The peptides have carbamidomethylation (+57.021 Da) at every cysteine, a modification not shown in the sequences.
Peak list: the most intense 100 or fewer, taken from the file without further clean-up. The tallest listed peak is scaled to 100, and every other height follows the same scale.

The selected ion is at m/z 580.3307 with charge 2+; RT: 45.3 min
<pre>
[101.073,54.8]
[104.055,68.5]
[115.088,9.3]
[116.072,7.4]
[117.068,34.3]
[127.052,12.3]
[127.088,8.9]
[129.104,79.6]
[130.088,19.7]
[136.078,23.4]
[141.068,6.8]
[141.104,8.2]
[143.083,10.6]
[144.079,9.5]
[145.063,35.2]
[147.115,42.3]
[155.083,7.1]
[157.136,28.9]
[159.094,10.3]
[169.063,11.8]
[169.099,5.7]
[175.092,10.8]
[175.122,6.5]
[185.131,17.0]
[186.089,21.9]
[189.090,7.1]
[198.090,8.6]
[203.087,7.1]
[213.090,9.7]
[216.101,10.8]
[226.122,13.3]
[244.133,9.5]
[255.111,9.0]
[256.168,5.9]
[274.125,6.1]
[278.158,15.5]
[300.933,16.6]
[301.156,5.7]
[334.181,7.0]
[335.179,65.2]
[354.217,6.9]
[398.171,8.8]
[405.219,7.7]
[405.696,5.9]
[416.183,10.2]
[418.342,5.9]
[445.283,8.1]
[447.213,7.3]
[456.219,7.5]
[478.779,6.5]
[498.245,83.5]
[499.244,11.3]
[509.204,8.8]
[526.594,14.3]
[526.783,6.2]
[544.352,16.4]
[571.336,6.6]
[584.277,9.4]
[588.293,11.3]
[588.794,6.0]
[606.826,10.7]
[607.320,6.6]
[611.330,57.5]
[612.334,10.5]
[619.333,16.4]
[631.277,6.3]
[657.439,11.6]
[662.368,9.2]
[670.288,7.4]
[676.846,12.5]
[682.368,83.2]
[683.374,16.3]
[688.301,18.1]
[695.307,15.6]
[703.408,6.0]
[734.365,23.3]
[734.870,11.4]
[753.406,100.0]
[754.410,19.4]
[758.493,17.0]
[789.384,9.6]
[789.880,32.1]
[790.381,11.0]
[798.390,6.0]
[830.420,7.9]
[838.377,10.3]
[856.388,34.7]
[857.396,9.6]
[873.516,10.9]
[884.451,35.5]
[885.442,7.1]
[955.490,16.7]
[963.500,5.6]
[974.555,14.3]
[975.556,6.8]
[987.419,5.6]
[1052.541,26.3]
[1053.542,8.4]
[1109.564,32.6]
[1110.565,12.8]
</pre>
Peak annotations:
147.115 y1
445.283 y4
544.352 y5
657.439 y6
758.493 y7
873.516 y8
974.555 y9
186.089 b2
129.104 y1-18
130.088 y1-17
478.779 y9-18^2
169.063 b2-17
975.556 y9 iso1
Best hit: ANTDTIVNALK
Est. probability: 90%
Share of listed intensity explained: 15%; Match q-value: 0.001; Measured neutral mass: 1158.647 Da; Residues the ladder does not order: A1-N2, N8-L10
Probable second peptide in the scan: GSQDDKGPAMAALYGMK (3+), giving b2 145.063, y2 278.158, y3 335.179, y4 498.245, y5 611.330, b6 631.277, y6 682.368, b7 688.301, y7 753.406, b9 856.388, y8 884.451, y9 955.490, y10 1052.541, y11 1109.564

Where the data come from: Conditions of this sample: material: bacterial cells; medium: meat simulation medium; time: exponential growth phase. Digest: trypsin. Fragmentation: HCD; instrument: Q Exactive HF-X.